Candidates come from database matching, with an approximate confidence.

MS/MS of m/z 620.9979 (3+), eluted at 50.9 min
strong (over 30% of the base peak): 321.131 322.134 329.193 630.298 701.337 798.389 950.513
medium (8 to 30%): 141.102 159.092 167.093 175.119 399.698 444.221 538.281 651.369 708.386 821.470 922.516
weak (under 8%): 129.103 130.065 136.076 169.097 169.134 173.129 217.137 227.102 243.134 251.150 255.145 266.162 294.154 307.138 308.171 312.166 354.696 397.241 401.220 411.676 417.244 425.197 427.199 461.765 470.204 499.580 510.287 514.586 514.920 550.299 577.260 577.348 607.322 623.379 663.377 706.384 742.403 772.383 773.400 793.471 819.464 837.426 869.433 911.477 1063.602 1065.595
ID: (fo)-LMKHLGLEIPAWDGPR (confidence 0.85)
Elemental formula: C85H133N23O22S; Error: +0.1 ppm; Bonds covered: 12 of 15; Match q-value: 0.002; Source protein: NAD-dependent protein deacylase sirtuin-6 (SIRT6, Q8N6T7); Neutral mass: 1859.972 Da
Annotation:
int. PA-CO	141.10
immonium W	159.09
int. PA	169.10
y1	175.12
int. LE	243.13
int. HL	251.15
y2-NH3	255.15
int. KH	266.16
y5-NH3++	307.14
int. HLG	308.17
y3-NH3	312.17
y3	329.19
b6++	354.70
y7++	399.70
b3	401.22
y4	444.22
int. PAWD	470.20
a4	510.29
b4	538.28
y5	630.30
b5	651.37
y6	701.34
b6	708.39
a7	793.47
y7	798.39
b7	821.47
y8	911.48
a8	922.52
b8	950.51
b9	1063.60

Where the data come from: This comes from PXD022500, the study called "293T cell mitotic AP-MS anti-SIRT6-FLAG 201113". Species sampled: Homo sapiens. The sample: strain: HEK293T; material: cells; treatment: paclitaxel (mitotic arrest); time: mitosis; medium: DMEM with 10% fetal bovine serum; extract: anti-FLAG immunoprecipitation, in-gel digest. The peptides come from proteins digested with trypsin. Measured on Q Exactive HF (HCD).